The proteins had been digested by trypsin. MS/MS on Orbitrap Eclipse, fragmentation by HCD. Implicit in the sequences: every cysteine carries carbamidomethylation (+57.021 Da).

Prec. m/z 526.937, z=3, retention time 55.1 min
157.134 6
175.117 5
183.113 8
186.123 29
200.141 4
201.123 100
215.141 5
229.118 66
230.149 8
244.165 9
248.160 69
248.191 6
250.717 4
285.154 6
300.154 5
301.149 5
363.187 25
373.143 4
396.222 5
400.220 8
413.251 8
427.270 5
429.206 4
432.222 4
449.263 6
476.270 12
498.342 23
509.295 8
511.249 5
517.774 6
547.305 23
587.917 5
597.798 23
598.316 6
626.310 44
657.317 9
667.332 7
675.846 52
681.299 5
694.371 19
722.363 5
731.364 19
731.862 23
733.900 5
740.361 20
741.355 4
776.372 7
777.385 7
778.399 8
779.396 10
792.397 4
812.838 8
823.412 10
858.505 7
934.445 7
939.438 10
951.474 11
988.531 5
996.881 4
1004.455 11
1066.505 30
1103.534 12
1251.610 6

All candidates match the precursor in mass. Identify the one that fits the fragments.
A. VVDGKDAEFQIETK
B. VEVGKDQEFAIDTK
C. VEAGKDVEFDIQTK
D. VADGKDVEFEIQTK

B (VEVGKDQEFAIDTK). Ion types: b and y; matched: 2 for A, 15 for B, 5 for C and 2 for D.

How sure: very high, 99%
Peak identities: a2 (201.123), y2 (248.160), b2 (229.118), y12 2+ (675.846), y11 2+ (626.310), y9 (1066.505), int. GK (186.123), y3 (363.187), y5 (547.305), y13-NH3 2+ (731.862), y10 2+ (597.798), y13 2+ (740.361), y13-H2O 2+ (731.364), y6 (694.371), b10 (1103.534), y4 (476.270), y8 (951.474), y7 (823.412), b12-H2O 2+ (657.317), int. VGKD (400.220), y2-H2O (230.149), y12-NH3 2+ (667.332), y8-NH3 (934.445), y11 (1251.610), int. AID (300.154), int. GKD (301.149), int. GKDQ (429.206)